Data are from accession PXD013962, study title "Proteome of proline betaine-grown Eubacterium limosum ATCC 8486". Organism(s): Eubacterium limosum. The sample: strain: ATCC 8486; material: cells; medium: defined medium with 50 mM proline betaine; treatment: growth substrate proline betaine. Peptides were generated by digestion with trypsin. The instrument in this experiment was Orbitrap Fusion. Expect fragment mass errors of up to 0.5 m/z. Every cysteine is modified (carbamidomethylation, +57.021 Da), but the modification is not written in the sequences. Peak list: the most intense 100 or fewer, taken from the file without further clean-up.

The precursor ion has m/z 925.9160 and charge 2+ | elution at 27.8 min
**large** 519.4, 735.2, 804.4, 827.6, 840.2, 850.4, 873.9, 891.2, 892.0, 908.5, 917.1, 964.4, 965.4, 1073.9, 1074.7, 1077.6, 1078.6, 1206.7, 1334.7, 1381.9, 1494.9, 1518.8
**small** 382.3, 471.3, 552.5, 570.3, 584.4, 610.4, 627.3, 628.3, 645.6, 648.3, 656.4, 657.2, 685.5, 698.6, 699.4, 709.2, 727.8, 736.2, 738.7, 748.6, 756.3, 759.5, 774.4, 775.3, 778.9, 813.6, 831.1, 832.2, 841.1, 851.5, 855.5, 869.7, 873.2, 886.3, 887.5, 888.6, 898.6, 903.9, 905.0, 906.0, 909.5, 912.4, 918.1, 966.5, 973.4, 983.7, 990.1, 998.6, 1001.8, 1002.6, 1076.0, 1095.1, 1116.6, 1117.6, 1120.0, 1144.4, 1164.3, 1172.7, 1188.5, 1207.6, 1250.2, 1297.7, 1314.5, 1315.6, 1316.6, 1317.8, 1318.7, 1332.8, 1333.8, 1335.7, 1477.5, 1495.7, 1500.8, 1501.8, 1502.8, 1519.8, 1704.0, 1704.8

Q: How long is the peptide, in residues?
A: 16 residues long.

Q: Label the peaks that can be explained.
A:
mz,ion
519.4,y4
648.3,y5
850.4,y7
964.4,y8
1077.6,y9
1206.7,y10
1334.7,y11
1494.9,y12
804.4,y13++
840.2,y14++
645.6,b6
774.4,b7
887.5,b8
1001.8,b9
1116.6,b10
1332.8,b12
1518.8,b13
1704.8,b15
627.3,b6-H2O
756.3,b7-H2O
983.7,b9-H2O
1500.8,b13-H2O
917.1,prec-H2O++
851.5,y7 M+1
888.6,b8 M+1
965.4,y8 M+1
1078.6,y9 M+1
1207.6,y10 M+1
1335.7,y11 M+1
1495.7,y12 M+1
1501.8,b13-H2O M+1
1519.8,b13 M+1

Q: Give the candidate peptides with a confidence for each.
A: TAALCQEINDSEWGEK 99%

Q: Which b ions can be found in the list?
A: b6, b7, b8, b9, b10, b12, b13 and b15.

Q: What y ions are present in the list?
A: y4, y5, y7, y8, y9, y10, y11, y12, y13 and y14.

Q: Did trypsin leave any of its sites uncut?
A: No site was missed.